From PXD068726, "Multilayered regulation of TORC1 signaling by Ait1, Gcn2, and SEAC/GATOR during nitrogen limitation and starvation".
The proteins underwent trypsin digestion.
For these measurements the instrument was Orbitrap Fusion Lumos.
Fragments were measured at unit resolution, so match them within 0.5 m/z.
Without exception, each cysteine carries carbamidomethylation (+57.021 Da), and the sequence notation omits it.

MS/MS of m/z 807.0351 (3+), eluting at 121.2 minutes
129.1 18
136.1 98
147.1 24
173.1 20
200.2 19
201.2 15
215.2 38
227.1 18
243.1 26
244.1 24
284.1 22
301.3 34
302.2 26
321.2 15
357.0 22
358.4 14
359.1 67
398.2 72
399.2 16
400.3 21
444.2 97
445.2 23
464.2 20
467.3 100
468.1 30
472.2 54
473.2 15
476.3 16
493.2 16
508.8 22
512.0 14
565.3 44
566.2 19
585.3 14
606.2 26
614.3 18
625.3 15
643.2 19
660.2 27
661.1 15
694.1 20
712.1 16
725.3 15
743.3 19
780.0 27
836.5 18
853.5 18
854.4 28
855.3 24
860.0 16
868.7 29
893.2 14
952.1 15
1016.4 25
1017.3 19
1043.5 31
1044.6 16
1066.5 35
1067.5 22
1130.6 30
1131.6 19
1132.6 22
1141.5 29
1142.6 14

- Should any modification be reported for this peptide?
  The answer is yes: phosphorylation on S18.

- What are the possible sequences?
  LENSTDINEYVTAQEFPS(+79.97)PGK [confident]

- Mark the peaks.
  129.1 [y(1)-H2O+], 136.1 [Y immonium], 147.1 [y(1)+], 215.2 [a(2)+], 243.1 [b(2)+], 284.1 [y(3)-NH3+], 301.3 [y(3)+], 444.2 [b(4)+], 445.2 [b(4)+ M+1], 467.3 [y(5)-H3PO4+], 565.3 [y(5)+], 566.2 [y(5)+ M+1], 614.3 [y(6)-H3PO4+], 643.2 [b(6)-NH3+], 660.2 [b(6)+], 661.1 [b(6)+ M+1], 743.3 [y(7)-H3PO4+], 854.4 [b(15)++], 1016.4 [b(9)+], 1017.3 [b(9)+ M+1], 1043.5 [y(10)-H3PO4+], 1044.6 [y(10)-H3PO4+ M+1], 1141.5 [y(10)+]

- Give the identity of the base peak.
  That's y(5)-H3PO4+ at m/z 467.3, in other words the last 5 residues (PSPGK), charge 1+ after loss of phosphoric acid.